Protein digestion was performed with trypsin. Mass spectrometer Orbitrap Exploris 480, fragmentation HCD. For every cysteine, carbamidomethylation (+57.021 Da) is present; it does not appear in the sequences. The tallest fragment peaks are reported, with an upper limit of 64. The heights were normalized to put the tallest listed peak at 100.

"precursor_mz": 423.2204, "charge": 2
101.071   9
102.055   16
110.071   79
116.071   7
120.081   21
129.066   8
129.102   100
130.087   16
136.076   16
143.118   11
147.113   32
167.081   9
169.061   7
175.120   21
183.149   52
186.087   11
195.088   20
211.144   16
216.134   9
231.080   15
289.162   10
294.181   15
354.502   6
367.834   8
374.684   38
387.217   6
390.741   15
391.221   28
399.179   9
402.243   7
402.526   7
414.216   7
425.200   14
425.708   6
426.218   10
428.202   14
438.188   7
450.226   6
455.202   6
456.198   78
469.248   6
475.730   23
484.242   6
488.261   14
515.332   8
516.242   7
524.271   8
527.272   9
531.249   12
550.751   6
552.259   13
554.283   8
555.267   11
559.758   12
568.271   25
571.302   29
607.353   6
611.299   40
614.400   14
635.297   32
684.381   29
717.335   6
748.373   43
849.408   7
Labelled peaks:
147.113,y1 +K
294.181,y2 +F
488.261,y4 +GH
635.297,y5 +M[Oxidation]
748.373,y6 +L
211.144,b2 +PL
552.259,b5 +M[Oxidation]GH
129.102,y1-H2O
130.087,y1-NH3
571.302,y5-CH4SO
684.381,y6-CH4SO
183.149,a2
391.221,precursor-CH4SO(2+)
414.216,precursor-H2O(2+)
110.071,Imm-H
120.081,Imm-F
Likeliest peptide: PLM[Oxidation]GHFK
How sure: near certain
PTMs: oxidation on M3
Elemental formula: C39H60N10O9S
Precursor error: -0.4 ppm
Matched intensity: 46%
Bond coverage: 5 of 6
Order not shown by the fragments: G4-H5